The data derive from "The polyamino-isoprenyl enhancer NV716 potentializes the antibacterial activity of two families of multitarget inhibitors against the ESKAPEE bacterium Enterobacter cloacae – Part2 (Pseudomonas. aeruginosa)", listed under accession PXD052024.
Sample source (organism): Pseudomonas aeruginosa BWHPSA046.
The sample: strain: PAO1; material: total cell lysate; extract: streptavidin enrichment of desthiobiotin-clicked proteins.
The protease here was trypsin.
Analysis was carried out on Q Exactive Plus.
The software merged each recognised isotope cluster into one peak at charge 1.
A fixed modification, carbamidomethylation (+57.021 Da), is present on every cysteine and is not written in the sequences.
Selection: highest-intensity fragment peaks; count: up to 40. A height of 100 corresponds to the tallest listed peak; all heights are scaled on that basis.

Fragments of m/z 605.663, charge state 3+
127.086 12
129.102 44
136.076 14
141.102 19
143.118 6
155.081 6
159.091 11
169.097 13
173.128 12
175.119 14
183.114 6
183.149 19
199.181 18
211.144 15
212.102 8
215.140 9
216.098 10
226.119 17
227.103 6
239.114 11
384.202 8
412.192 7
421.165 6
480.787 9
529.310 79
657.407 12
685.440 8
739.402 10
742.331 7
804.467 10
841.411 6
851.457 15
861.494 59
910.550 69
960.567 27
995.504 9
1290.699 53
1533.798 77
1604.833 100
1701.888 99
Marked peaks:
int PA-28 141.102
Imm-W 159.091
int PA 169.097
y1 175.119
a2 183.149
b2 211.144
int PAG 226.119
y9^2 480.787
y5 529.310
y6 657.407
b7 742.331
y7 804.467
y16^2 851.457
y8 861.494
y9 960.567
y12 1290.699
y14 1533.798
y15 1604.833
y16 1701.888
ID: LPAGWCGLVGFKPSLGR (99%)
PTMs: only the fixed ones; Chemical formula: C84H131N23O20S; Theoretical neutral mass: 1813.9661 Da; Order not fixed by the main ion series: G4-W5, C6-G7, P13-G16